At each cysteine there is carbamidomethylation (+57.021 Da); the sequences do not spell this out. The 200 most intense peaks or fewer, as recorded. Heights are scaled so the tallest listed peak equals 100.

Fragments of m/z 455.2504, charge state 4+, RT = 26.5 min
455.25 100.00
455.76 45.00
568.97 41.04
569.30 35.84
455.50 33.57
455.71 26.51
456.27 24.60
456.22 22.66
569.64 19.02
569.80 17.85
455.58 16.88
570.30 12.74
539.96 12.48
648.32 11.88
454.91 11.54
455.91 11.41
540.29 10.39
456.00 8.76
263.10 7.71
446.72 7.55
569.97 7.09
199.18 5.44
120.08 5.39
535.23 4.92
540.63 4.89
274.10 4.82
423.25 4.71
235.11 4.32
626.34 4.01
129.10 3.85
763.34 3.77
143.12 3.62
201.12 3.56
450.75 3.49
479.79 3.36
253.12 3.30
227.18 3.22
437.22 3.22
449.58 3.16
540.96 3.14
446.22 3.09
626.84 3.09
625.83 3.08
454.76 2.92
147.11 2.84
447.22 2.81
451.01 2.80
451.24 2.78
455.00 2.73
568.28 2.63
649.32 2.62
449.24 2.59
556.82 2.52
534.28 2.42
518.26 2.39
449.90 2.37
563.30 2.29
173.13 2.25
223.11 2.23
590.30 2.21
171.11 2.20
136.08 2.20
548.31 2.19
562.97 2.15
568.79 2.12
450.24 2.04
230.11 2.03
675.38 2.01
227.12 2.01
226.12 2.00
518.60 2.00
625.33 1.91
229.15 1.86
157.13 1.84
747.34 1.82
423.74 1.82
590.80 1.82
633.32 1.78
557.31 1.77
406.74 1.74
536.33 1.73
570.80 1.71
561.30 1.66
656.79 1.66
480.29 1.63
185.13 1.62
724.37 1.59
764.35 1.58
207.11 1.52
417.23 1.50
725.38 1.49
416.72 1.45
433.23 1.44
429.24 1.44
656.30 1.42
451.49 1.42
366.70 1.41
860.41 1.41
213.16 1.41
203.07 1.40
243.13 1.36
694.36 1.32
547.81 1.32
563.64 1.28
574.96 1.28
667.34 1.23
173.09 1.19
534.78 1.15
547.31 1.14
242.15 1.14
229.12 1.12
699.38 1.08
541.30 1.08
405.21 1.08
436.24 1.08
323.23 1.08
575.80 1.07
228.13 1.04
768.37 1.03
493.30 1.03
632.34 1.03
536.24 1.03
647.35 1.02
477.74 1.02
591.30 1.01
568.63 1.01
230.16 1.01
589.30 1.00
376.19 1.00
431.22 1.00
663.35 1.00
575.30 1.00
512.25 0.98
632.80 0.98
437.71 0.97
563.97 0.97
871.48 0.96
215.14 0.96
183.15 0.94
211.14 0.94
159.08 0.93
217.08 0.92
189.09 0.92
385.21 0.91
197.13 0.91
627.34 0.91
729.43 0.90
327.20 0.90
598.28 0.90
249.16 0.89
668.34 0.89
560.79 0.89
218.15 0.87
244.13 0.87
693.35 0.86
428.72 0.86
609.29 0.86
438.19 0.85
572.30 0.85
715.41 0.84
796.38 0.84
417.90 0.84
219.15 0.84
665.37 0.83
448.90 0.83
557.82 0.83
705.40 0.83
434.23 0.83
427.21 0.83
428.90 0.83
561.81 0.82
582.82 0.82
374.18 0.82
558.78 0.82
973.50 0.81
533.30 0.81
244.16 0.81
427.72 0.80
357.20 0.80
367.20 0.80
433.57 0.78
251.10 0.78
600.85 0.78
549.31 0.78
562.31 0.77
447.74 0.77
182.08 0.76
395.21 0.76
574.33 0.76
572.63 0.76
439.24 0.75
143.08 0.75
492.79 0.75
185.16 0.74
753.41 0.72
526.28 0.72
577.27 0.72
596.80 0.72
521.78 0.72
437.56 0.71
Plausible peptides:
1. ISCKEELLLGRTSPSK	99%
Modifications: only the fixed ones; Chemical formula: C77H136N22O26S; Mass error: +0.4 ppm; Intensity explained: 39%; Backbone bonds with an ion: 11 of 15; Precursor neutral mass: 1816.972 Da; Order not shown by the fragments: R11-S15
Labelled peaks:
147.11  y1
675.38  y6
366.70  y7++
423.25  y8++
479.79  y9++
536.33  y10++
600.85  y11++
665.37  y12++
729.43  y13++
539.96  y14+++
568.97  y15+++
201.12  b2
747.34  b6
374.18  b6++
860.41  b7
973.50  b8
572.30  b10++
129.10  y1-H2O
173.13  a2
450.75  precursor-H2O++++
455.25  precursor++++
455.50  precursor++++ M+1
480.29  y9++ M+1
540.29  y14+++ M+1
540.63  y14+++ M+2
540.96  y14+++ M+3
569.30  y15+++ M+1
569.64  y15+++ M+2

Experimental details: Fragmented using HCD. Origin: chemical peptide synthesis.